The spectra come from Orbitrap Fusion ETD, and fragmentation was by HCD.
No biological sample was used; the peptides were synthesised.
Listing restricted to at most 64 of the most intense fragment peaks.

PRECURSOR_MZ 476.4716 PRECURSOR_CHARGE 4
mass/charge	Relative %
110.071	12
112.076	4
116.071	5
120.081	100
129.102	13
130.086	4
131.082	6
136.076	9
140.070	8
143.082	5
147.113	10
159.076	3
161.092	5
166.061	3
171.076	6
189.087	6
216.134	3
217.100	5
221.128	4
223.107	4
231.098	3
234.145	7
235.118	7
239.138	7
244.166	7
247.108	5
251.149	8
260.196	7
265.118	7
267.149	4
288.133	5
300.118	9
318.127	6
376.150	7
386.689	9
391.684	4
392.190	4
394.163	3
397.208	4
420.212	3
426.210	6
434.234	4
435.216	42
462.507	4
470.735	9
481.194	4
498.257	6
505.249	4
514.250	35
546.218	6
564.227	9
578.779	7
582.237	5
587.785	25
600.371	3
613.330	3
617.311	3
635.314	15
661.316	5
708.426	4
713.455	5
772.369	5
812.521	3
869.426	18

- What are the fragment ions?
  {"y1": 147.113, "y2": 234.145, "y3": 397.208, "y4": 498.257, "y5": 635.314, "y6": 772.369, "y6 2+": 386.689, "y7": 869.426, "y7 2+": 435.216, "y8 2+": 470.735, "y9 2+": 514.250, "y10 2+": 587.785, "y10 3+": 392.190, "y11 2+": 661.316, "b2": 189.087, "b3": 318.127, "b4": 481.194, "b5": 582.237, "y1-H2O": 129.102, "y1-NH3": 130.086, "y2-H2O": 216.134, "y5-H2O": 617.311, "y7-H2O 2+": 426.210, "y9-H2O 2+": 505.249, "y10-H2O 2+": 578.779, "b2-H2O": 171.076, "b3-H2O": 300.118, "b5-H2O": 564.227, "a2": 161.092, "internal-SA-CO": 131.082, "internal-SA": 159.076, "internal-TE": 231.098, "internal-PH": 235.118, "internal-YT-H2O": 247.108, "internal-YT": 265.118, "internal-TEY-H2O": 376.150, "internal-TEY": 394.163, "imm H": 110.071, "imm F": 120.081, "imm Y": 136.076}

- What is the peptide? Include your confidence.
  STEYTFFSAPHHTYSK, very high